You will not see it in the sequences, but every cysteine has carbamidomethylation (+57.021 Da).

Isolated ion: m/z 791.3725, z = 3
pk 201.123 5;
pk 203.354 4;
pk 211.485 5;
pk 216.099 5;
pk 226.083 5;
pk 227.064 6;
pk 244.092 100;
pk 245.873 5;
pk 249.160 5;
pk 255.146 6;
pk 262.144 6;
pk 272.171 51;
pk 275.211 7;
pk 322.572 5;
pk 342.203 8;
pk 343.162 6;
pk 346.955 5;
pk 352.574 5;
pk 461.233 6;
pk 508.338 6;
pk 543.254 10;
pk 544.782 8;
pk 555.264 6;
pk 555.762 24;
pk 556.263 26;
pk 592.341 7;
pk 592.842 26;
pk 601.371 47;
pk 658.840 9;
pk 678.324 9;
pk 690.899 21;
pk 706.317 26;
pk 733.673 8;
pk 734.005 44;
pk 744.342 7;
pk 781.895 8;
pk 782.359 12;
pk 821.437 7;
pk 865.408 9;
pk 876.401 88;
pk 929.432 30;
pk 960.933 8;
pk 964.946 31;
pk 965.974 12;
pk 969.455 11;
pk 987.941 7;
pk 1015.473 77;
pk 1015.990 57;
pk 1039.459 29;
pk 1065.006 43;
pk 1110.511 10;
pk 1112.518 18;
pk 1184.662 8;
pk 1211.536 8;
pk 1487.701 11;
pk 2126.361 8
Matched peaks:
  275.211 y2 +KK
  601.371 y6
  1487.701 y13
  744.342 y13(2+)
  865.408 y15(2+) +EI
  929.432 y16(2+) +Q
  964.946 y17(2+) +A
  1015.473 y18(2+) +T
  1065.006 y19(2+) +V
  244.092 b2 +DQ
  343.162 b3 +V
  226.083 b2-18
  227.064 b2-17
  216.099 a2
Possible peptides:
#1 DQVTAQEIFQDN[Deamidated]HEDGPTAKK: 50%
#2 DQVTAQEIFQ[Deamidated]DNHEDGPTAKK: 40%
Localization is not certain.

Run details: Sample species: Homo sapiens. Sample details: run type: fraction series; material: cell lysate tryptic digest; method: 2D SCX-RP UHPLC-MS/MS, long gradients; fraction: SCX 50 mM salt step. The sample was digested using trypsin. Fragmentation: HCD.